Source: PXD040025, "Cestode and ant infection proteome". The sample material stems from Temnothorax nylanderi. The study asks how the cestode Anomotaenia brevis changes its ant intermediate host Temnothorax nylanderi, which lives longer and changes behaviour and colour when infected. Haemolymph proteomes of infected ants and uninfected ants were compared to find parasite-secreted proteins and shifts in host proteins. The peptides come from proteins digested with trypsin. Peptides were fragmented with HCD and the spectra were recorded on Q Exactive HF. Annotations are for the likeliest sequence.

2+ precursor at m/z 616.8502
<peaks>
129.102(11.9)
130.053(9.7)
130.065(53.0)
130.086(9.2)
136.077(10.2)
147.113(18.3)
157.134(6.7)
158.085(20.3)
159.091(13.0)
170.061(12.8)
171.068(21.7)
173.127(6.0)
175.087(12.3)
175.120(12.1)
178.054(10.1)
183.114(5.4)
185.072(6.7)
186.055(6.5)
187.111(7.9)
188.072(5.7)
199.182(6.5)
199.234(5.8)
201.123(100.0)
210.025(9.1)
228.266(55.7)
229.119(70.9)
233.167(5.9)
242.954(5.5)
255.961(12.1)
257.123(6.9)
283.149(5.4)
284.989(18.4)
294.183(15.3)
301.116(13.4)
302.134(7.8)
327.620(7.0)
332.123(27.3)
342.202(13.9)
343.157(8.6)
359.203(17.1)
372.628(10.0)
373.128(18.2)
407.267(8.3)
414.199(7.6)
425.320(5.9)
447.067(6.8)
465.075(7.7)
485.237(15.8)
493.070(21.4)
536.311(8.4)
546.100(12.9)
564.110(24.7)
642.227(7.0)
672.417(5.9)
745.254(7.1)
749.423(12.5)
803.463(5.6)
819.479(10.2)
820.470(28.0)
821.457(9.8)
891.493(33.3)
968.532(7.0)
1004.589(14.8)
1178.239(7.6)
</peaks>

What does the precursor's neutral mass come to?
With 1.00728 as the proton mass, (m/z − 1.00728) × 2 = 1231.686 Da.

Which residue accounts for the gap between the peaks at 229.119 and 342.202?
The residue matching the gap of 113.083 is leucine or isoleucine (L/I), residue mass 113.084.

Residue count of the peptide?
The peptide has 11 residues.

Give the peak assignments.
147.113 y1 +K | 294.183 y2 +F | 407.267 y3 +I | 536.311 y4 +E | 749.423 y6 +NV | 820.470 y7 +A | 891.493 y8 +A | 1004.589 y9 +L | 229.119 b2 +DL | 342.202 b3 +L | 129.102 y1-H2O | 130.086 y1-NH3 | 201.123 a2 | 414.199 int(ANVE)

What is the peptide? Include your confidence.
  DLLAANVEIFK 99%

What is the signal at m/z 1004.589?
The identity of the m/z 1004.589 peak is y9: the last 9 residues (LAANVEIFK), charge 1+.